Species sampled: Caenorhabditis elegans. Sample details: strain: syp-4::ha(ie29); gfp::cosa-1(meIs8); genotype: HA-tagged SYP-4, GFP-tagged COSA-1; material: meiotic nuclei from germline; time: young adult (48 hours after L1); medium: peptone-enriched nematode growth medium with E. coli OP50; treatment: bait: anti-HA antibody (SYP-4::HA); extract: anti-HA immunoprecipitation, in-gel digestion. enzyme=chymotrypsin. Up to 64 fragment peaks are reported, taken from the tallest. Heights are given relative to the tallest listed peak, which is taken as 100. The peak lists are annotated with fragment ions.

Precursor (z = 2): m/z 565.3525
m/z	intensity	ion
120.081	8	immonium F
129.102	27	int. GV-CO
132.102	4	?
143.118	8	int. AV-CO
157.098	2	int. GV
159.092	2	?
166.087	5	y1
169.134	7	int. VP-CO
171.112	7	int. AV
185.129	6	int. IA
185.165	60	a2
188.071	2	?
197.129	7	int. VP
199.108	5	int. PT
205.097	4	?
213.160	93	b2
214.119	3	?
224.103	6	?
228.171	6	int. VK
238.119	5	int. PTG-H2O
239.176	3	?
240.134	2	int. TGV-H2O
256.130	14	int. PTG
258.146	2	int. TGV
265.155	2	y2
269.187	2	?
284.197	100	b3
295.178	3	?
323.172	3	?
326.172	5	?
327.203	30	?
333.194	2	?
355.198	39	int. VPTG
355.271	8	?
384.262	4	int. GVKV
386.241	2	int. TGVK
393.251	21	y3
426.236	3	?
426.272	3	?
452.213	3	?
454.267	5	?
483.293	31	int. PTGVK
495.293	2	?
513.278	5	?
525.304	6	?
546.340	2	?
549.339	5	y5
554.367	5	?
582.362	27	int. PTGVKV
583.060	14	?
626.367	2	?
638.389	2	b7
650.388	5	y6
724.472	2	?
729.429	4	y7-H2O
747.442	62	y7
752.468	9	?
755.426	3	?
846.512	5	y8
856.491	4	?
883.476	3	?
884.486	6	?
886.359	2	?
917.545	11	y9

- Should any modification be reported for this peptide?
  The answer is no.

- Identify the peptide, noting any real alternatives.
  {"VIAVPTGVKVF": "firm, 99%"}